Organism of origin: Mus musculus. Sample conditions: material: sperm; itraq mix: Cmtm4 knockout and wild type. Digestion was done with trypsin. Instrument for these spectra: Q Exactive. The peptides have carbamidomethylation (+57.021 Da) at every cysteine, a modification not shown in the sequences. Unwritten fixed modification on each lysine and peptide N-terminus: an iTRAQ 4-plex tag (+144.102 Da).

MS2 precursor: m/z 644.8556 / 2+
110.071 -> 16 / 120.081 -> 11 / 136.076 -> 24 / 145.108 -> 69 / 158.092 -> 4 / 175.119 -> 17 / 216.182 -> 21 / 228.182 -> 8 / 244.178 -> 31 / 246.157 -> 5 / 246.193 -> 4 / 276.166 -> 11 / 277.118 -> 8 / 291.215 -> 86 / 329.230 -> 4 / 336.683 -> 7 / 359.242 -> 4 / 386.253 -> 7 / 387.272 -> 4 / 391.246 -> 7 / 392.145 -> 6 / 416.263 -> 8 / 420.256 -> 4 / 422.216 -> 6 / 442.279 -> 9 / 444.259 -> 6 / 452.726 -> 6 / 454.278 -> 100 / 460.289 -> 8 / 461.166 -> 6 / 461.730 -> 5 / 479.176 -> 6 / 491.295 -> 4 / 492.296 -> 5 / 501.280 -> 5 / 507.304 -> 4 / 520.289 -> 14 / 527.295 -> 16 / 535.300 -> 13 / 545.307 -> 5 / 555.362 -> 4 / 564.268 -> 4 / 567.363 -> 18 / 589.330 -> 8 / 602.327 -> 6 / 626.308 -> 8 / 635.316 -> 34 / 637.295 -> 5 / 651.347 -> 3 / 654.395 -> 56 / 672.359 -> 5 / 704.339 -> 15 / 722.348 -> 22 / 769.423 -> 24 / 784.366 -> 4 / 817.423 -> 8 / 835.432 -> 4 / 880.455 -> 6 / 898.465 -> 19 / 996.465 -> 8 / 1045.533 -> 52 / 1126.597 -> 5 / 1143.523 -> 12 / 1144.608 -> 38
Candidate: VFEDSIYK
Confidence: high
Mods: only the fixed ones | Elemental formula: C55[13C]6H93N11[15N]2O17 | Bond coverage: 7 of 7 | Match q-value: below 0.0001 | Source protein: Cilia- and flagella-associated protein 61 (Cfap61, Q8CEL2) | Taxon: Mus musculus | Observed mass: 1287.697 Da
Ions assigned: {"Imm-F": 120.081, "Imm-Y": 136.076, "tag ion": 145.108, "a1": 216.182, "b1": 244.178, "internal FE": 277.118, "y1": 291.215, "b2": 391.246, "internal FED": 392.145, "y2": 454.278, "internal FEDS": 479.176, "a3": 492.296, "b3": 520.289, "y3": 567.363, "b4": 635.316, "y4": 654.395, "b5-H2O": 704.339, "b5": 722.348, "y5": 769.423, "b6-H2O": 817.423, "b6": 835.432, "y6-H2O": 880.455, "y6": 898.465, "y7": 1045.533}